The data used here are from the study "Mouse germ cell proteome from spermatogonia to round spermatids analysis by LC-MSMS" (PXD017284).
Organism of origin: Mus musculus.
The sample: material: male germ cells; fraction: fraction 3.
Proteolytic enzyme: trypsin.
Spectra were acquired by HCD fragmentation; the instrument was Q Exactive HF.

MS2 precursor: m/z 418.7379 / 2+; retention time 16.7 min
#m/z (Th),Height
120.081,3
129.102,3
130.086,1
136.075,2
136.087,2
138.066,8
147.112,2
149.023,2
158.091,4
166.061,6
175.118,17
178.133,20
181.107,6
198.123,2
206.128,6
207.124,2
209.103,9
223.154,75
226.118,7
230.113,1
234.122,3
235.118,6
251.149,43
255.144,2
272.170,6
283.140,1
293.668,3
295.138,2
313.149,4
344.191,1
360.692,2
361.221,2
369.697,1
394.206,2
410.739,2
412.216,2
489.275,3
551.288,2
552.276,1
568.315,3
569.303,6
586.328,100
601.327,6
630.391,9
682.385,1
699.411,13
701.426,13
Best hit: HLPQSVR - 99%
PTMs: none
Molecular formula: C36H61N13O10
Monoisotopic mass: 835.4664 Da
Error: -6.2 ppm
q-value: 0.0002
Measured neutral mass: 835.461 Da
Order not shown by the fragments: S5-V6
Fragment ions: y1 = 175.118; y3 = 361.221; y4 = 489.275; y5 = 586.328; y5^2 = 293.668; y6 = 699.411; b2 = 251.149; y1-NH3 = 158.091; y3-NH3 = 344.191; y5-H2O = 568.315; y5-NH3 = 569.303; y6-NH3 = 682.385; a2 = 223.154; int(PQ-CO) = 198.123; int(PQ) = 226.118; int(PQS-H2O) = 295.138; int(PQS) = 313.149; int(PQSV) = 412.216